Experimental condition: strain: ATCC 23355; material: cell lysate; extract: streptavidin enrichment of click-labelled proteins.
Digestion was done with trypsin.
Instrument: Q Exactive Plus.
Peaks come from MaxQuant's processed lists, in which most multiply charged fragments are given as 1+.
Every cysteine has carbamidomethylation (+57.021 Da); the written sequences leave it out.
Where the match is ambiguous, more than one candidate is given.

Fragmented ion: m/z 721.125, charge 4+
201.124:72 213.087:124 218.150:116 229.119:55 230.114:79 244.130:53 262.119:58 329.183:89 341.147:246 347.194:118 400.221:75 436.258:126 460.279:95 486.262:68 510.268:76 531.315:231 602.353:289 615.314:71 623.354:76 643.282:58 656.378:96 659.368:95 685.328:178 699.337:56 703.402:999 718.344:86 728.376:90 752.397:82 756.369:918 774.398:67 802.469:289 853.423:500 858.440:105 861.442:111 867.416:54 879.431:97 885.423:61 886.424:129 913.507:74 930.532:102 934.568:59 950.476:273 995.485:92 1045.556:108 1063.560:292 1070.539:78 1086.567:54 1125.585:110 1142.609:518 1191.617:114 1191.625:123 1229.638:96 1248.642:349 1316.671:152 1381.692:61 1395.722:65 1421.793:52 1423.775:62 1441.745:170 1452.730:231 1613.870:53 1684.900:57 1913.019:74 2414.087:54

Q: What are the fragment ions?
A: 703.402 (y7), 756.369 (b7), 1142.609 (y11), 853.423 (b8), 1248.642 (b12), 1063.560 (b10), 602.353 (y6), 802.469 (y8), 950.476 (b9), 341.147 (int(PDQ)), 531.315 (y5), 1452.730 (b14), 685.328 (b6), 1316.671 (y13), 436.258 (int(PPLQ)), 213.087 (int(PD)), 347.194 (y3), 218.150 (y2), 1191.617 (b11), 861.442 (b17-H2O++), 1125.585 (y11-NH3), 1045.556 (y10), 930.532 (y9), 1229.638 (y12), 460.279 (y4), 728.376 (a7), 329.183 (y3-H2O), 400.221 (int(QVTA)), 913.507 (y9-NH3), 201.124 (y2-NH3), 1395.722 (b13), 262.119 (int(GFG)), 244.130 (int(TAA))

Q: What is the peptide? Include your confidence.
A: LAEYHAAPPLQGFGISSPDQVTAAIEAK (99%)

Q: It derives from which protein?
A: Tryptophan synthase alpha chain (trpA, A0A7H8UG45), residues 200 to 227.

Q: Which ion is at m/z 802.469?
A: Ion: y8. m/z: 802.469. Corresponds to the last 8 residues (VTAAIEAK), charge 1+.

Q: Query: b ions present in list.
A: b6, b7, b8, b9, b10, b11, b12, b13 and b14.